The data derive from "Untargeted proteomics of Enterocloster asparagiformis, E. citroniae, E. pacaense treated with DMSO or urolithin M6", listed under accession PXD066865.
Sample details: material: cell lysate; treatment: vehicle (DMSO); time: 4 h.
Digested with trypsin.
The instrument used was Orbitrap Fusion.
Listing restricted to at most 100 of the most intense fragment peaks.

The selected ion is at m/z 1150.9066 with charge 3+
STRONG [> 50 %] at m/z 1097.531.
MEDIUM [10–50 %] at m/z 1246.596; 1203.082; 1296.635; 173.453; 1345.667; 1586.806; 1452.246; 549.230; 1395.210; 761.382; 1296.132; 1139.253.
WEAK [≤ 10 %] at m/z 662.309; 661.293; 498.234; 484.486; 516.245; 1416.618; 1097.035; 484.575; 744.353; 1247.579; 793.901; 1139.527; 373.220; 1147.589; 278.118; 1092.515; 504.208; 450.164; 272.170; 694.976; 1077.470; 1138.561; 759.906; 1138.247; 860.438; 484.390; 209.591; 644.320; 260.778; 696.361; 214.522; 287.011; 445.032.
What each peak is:
272.170 y2
278.118 b2
373.220 y3
450.164 b4
549.230 b5
662.309 b6
744.353 b7-17
761.382 b7
793.901 y13(2+)
860.438 b8
1097.035 y18(2+)
1147.589 y9
1203.082 y20(2+)
1246.596 y21(2+)
1296.132 y22(2+)
1296.635 y22(2+) iso1
1345.667 y23(2+)
1395.210 y24(2+)
1586.806 y13
Suggested sequence: NYDGVLVVVSPDTETFQPNLDEFEQKITPR
P(correct): 90%
Close rivals: none
Mass error: -0.3 ppm; Cleavages seen: 13 of 29; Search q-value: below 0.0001; Protein match: Aminotransferase (CLOSTASPAR_03207, C0D1R8); Species: [Clostridium] asparagiforme; Precursor neutral mass: 3449.698 Da; Order taken from the database: N1-Y2, D3-G4, P11-D12, T13-Q17, P18-D21, E22-I27, P29-R30